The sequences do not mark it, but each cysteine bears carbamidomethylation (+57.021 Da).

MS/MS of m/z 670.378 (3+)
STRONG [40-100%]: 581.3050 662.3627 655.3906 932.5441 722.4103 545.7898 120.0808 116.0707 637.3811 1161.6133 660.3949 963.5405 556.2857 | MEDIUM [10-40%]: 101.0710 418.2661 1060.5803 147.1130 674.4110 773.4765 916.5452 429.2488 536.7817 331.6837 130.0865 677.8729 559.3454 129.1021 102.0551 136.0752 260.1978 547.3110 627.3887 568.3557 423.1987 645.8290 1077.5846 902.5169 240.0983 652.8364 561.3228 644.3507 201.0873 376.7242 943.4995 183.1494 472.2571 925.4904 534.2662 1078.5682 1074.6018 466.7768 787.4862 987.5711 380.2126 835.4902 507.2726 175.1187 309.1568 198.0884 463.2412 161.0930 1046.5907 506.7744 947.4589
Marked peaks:
- 102.0551: imm E
- 129.1021: y1-H2O
- 130.0865: y1-NH3
- 136.0752: imm Y
- 147.1130: y1
- 260.1978: y2
- 309.1568: internal PPN
- 376.7242: b7++
- 423.1987: internal PPNN
- 466.7768: y8++
- 559.3454: y5
- 568.3557: b5
- 637.3811: b6-H2O
- 655.3906: b6
- 677.8729: y12++
- 722.4103: y6
- 835.4902: y7
- 932.5441: y8
- 963.5405: b9
- 1046.5907: y9
- 1077.5846: b10
Proposed peptide: IRNLASPPNNPIYGLELK
Certainty: 99%
Molecular formula: C91H149N25O26
Theoretical neutral mass: 2008.1106 Da
Intensity explained: 36%
Backbone bonds with an ion: 10 of 17
Source protein: Mitochondrial escape protein 2 (YME2, P32843)
Residues: 112-129
Order taken from the database: I1-A5, P8-N9, G14-E16

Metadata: Organism(s): Saccharomyces cerevisiae. The sample: material: mitochondria. The protease used was trypsin. Spectra were acquired on Orbitrap Exploris 480.